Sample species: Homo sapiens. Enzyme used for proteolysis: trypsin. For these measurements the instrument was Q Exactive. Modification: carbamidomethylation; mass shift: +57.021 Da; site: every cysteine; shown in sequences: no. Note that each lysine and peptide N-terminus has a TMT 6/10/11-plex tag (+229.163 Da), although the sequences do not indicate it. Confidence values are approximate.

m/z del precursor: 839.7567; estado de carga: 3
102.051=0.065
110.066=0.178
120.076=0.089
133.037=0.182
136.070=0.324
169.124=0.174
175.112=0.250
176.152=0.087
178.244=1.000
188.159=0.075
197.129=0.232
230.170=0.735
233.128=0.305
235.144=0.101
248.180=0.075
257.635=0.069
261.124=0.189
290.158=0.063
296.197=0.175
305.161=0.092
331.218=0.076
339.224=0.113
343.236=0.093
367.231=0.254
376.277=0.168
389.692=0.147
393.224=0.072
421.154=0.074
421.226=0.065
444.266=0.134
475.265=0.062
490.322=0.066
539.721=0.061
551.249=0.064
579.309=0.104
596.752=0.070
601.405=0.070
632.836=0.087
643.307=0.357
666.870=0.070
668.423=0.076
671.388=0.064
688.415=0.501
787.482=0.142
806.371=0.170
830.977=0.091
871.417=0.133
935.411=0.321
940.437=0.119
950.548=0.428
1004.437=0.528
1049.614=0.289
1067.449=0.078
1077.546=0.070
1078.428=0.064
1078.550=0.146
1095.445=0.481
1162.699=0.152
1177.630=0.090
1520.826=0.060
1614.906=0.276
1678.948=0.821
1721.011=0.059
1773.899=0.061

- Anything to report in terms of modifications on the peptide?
  Yes, report oxidation on M2.

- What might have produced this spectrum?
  {"HM[Oxidation]EYECPYLVYVPVVAFR": 0.99}

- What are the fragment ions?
  230.17	whole tag
257.64	b2++
296.20	int VPV
305.16	y2-NH3
367.23	b1
393.22	y3
421.15	int CPY
475.27	y4-NH3
579.31	b3-CH4SO
596.75	b7++
643.31	b3
671.39	y6-NH3
688.42	y6
787.48	y7
806.37	b4
871.42	b5-CH4SO
935.41	b5
950.55	y8
1049.61	y9
1067.45	a6
1095.45	b6
1162.70	y10

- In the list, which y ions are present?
  y3, y6, y7, y8, y9 and y10.

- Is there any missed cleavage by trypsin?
  There are none.

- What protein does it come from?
  Sphingosine kinase 1 (SPHK1, Q9NYA1), residues 311 to 328.